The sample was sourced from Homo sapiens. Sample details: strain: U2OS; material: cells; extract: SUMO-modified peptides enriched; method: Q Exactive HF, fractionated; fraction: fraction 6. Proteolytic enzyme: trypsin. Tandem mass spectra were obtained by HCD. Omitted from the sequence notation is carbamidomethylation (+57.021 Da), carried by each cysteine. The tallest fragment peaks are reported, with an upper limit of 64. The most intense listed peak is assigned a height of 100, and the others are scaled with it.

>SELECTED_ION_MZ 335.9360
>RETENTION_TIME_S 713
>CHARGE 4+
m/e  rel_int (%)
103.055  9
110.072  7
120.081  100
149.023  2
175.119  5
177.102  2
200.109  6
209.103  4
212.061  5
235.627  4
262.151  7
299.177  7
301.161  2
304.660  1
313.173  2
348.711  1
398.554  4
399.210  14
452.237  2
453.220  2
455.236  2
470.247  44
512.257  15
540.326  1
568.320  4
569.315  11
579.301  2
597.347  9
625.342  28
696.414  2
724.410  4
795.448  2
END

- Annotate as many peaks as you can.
  175.119 (y1 +R) | 262.151 (y2 +S) | 399.210 (y3 +H) | 200.109 (y3^2+) | 470.247 (y4 +A) | 235.627 (y4^2+) | 569.315 (y5 +V) | 398.554 (y11^3+) | 452.237 (y4-18) | 453.220 (y4-17) | 177.102 (a2) | 209.103 (internal AH) | 301.161 (internal GSR) | 455.236 (internal SRPN) | 110.072 (immonium H) | 120.081 (immonium F)

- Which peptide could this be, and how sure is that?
  FGSRPNLVAHSR
P(correct): 0.99

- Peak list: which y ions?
  y1, y2, y3, y4, y5 and y11.

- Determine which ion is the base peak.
  The ion observed at m/z 120.081 is immonium F. It represents the immonium ion of phenylalanine.